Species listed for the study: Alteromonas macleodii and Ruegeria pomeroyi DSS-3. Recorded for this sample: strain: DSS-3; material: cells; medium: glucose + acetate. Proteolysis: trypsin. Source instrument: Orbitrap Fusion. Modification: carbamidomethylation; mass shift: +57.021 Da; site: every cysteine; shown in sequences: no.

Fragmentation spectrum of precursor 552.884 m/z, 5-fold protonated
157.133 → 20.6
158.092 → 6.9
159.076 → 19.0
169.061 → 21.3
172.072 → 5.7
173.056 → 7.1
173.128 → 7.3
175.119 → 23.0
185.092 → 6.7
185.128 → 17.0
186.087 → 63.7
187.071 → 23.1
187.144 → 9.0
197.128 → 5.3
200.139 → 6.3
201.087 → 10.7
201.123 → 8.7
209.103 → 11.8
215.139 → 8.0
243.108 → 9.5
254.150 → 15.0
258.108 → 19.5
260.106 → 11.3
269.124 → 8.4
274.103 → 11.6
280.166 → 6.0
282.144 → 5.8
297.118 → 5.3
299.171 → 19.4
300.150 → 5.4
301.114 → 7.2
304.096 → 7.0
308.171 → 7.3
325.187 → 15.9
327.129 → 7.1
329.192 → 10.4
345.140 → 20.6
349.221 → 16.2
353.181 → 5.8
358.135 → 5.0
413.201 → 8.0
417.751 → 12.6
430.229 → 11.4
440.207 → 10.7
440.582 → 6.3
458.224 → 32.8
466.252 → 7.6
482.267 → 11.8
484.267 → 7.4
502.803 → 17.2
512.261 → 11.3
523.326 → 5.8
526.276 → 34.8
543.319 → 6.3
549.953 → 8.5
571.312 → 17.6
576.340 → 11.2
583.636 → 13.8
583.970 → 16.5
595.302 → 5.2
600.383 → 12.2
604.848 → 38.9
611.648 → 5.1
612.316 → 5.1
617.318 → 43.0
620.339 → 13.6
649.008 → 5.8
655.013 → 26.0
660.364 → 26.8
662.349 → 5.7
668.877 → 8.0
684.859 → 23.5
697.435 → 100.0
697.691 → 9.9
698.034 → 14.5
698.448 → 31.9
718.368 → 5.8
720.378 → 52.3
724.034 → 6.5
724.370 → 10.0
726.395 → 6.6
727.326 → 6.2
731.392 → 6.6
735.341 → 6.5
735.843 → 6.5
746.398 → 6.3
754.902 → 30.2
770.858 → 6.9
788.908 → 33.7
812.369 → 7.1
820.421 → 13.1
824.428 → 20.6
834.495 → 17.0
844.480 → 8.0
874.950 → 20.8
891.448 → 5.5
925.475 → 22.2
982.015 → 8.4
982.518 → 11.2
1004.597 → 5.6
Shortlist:
  ANLADANGALTTAHAEYINAVGRHPGR 99%
Modifications: none | Chemical formula: C117H186N40O38 | Calculated monoisotopic mass: 2759.3852 Da | Share of listed intensity explained: 39% | Bond coverage: 14 of 26 | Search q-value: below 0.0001 | Protein's organism: Ruegeria pomeroyi | Neutral mass: 2759.384 Da | Order not shown by the fragments: A1-N2, A4-A9, Y17-I18, N19-R23, P25-G26
Annotated peaks: b2 (186.087), y13++ (720.378), y17+++ (617.318), y14+++ (526.276), y14++ (788.908), y18+++ (655.013), y12++ (684.859), y1 (175.119), y17++ (925.475), b2-NH3 (169.061), y16++ (874.950), y15++ (824.428), ADA internal (258.108), b3 (299.171), y16+++ 13C (583.970), y16+++ (583.636), y11++ (620.339), y9++ (482.267), y18++ 13C (982.518), y3 (329.192), ANG internal (243.108), y15+++ (549.953), y18++ (982.015), y4 (466.252), DAN internal (301.114), a2 (158.092), b4-NH3 (353.181), b3-NH3 (282.144), y6-NH3 (662.349), DANG internal (358.135)
Likely interfering peptide: ISGEALMGDQGFGLHPPTVKR [z=4] - b2 (201.123), b5 (458.224), b6 (571.312), y5 (600.383), y6 (697.435), y7 (834.495), y9 (1004.597)